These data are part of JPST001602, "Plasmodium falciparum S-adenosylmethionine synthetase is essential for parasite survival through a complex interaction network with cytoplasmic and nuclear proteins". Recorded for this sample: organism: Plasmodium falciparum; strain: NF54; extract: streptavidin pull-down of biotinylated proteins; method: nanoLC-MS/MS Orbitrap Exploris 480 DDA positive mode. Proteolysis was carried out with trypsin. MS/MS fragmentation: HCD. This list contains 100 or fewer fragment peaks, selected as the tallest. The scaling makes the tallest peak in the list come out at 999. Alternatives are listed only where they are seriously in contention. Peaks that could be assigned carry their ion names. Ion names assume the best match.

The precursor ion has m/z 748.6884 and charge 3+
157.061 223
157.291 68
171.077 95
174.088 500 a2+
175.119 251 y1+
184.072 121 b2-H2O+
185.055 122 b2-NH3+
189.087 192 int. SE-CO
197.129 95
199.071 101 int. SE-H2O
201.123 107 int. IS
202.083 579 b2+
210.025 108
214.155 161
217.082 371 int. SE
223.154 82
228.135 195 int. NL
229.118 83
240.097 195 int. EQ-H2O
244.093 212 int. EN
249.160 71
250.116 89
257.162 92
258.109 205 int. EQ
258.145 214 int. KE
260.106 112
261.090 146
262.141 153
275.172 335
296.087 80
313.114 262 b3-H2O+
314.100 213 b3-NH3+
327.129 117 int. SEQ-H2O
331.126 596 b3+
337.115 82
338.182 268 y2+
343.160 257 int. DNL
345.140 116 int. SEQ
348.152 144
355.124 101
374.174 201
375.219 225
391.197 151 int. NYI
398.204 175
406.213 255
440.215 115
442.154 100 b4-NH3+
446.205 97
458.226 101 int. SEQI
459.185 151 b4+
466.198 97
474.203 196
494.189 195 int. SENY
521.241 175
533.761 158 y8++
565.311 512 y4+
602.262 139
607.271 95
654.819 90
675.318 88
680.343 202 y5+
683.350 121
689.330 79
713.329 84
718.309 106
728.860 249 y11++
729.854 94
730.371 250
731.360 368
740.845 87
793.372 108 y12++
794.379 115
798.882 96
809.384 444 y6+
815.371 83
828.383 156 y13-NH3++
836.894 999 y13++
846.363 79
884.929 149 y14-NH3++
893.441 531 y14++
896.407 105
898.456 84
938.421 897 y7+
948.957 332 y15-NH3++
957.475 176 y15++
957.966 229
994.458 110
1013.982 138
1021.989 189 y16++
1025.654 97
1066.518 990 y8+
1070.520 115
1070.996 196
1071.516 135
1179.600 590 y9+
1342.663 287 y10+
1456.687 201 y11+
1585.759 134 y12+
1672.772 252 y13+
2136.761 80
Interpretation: NSEQISENYIKEEDNLYR 0.99
Modified residues: none | Formula: C95H146N26O37 | Theoretical neutral mass: 2243.0342 Da | Bond coverage: 15 of 17 | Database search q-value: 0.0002 | Residues the ladder does not order: N1-S2, N15-L16